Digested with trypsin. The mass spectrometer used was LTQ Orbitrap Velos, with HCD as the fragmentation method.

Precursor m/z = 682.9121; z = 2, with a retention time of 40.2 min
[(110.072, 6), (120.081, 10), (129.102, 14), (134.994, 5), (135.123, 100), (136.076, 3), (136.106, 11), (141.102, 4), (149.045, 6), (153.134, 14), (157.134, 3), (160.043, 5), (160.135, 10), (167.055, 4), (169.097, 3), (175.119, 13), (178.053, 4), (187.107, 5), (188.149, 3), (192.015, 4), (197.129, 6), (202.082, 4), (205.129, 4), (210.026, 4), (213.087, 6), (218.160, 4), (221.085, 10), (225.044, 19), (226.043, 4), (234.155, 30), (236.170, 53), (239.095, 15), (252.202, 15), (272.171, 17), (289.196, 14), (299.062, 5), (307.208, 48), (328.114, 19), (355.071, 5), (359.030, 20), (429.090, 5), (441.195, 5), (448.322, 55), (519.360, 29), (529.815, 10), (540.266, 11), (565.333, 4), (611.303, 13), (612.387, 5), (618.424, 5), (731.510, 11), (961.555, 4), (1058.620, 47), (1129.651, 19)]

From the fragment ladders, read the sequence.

The precursor's neutral mass is 1363.810 Da, given m/z 682.9121 and charge 2+.

y ladder (C-terminus first), start = water + proton (19.018):
y1 153.134: +134.116 = K(+6.02)
y2 252.202: +99.068 = V
y4 448.322: +196.120 = maybe P + V; order not shown
y5 519.360: +71.038 = A
y6 618.424: +99.064 = V
y7 731.510: +113.086 = L/I
y9 961.555: +230.045 = perhaps D + D
y10 1058.620: +97.065 = P
y11 1129.651: +71.031 = A
Gap between the last y ion and the whole peptide (MH+): 235.17 = an unresolved gap

b ladder, read from the N-terminal end, beginning with a proton (1.007):
b(n) 236.170: +235.163 = an unresolved gap
b(n) 307.208: +71.038 = A

Sequence with mass gaps: {235.163}AP{230.045}LVA{196.120}VK[Label:13C(6)]. L stands for leucine or isoleucine, which have the same mass.

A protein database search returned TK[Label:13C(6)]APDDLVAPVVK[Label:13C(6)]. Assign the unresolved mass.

235.163 = TK[Label:13C(6)] (calculated 235.163)
230.045 = DD (calculated 230.054)
196.120 = PV (calculated 196.121)
Calculated mass 1363.811 Da; observed 1363.810 Da.

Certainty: very strong
Fragment ions: 135.123 is y1-H2O | 136.106 is y1-NH3 | 141.102 is internal AP-CO | 153.134 is y1 | 169.097 is internal AP | 197.129 is internal PV | 213.087 is internal PD | 218.160 is b2-H2O | 236.170 is b2 | 252.202 is y2 | 289.196 is b3-H2O | 307.208 is b3 | 328.114 is internal PDD | 441.195 is internal PDDL | 448.322 is y4 | 519.360 is y5 | 529.815 is y10++ | 540.266 is internal PDDLV | 565.333 is y11++ | 611.303 is internal PDDLVA | 618.424 is y6 | 731.510 is y7 | 961.555 is y9 | 1058.620 is y10 | 1129.651 is y11